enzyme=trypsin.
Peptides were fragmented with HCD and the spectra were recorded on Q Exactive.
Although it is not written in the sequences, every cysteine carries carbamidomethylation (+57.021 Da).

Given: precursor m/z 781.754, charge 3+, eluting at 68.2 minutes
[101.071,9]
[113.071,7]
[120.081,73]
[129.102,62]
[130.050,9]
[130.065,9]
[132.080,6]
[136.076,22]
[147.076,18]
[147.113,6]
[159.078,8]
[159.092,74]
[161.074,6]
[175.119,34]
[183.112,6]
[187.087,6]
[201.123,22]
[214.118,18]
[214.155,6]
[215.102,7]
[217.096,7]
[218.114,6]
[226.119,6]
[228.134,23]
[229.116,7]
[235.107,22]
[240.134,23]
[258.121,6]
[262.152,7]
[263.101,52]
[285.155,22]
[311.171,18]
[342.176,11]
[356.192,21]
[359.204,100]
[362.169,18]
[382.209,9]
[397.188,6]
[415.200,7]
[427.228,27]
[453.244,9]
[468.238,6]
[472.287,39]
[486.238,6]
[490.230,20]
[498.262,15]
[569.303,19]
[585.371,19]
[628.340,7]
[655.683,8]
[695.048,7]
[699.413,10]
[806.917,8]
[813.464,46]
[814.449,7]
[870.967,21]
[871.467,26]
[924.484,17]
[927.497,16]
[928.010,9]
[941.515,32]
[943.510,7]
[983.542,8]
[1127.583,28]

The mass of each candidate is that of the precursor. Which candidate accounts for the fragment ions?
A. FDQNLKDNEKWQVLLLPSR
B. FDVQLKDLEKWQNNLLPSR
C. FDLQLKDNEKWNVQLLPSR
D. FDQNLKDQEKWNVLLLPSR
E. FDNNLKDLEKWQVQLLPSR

B, FDVQLKDLEKWQNNLLPSR.

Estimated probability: 99%
Explained peaks:
- immonium Q, 101.07
- immonium F, 120.08
- immonium W, 159.09
- y(1), 175.12
- int DL-CO, 201.12
- int DV, 215.10
- y(4)-NH3(2+), 228.13
- int DL, 229.12
- a(2), 235.11
- y(2), 262.15
- b(2), 263.10
- y(3)-NH3, 342.18
- y(3), 359.20
- b(3), 362.17
- y(4), 472.29
- b(4), 490.23
- y(5), 585.37
- y(10)(2+), 628.34
- y(6), 699.41
- y(13)(2+), 806.92
- y(7), 813.46
- y(14)(2+), 870.97
- y(14)(2+) 13C, 871.47
- y(8)-NH3, 924.48
- y(15)(2+), 927.50
- y(8), 941.52
- y(9), 1127.58